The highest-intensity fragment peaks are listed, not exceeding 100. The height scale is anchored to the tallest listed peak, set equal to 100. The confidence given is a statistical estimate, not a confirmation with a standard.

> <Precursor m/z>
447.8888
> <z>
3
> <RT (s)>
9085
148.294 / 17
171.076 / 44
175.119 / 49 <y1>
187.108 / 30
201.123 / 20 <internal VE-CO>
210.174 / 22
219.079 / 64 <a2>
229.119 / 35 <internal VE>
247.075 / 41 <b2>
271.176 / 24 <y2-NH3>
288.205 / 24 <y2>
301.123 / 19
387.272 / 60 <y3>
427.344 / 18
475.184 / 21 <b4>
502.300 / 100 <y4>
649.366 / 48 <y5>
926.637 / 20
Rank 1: DMVEAFFDVIR, very strong
Formula: C61H92N14O18S | Cleavages seen: 7 of 10 | Order not fixed by the main ion series: D1-M2, V3-E4, A5-F6

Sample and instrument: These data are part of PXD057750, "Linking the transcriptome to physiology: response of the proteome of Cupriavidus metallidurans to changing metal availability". Organism(s): Cupriavidus metallidurans CH34. Enzyme used for proteolysis: trypsin. The peptide ions were fragmented by HCD; the mass spectrometer was Orbitrap Exploris 480.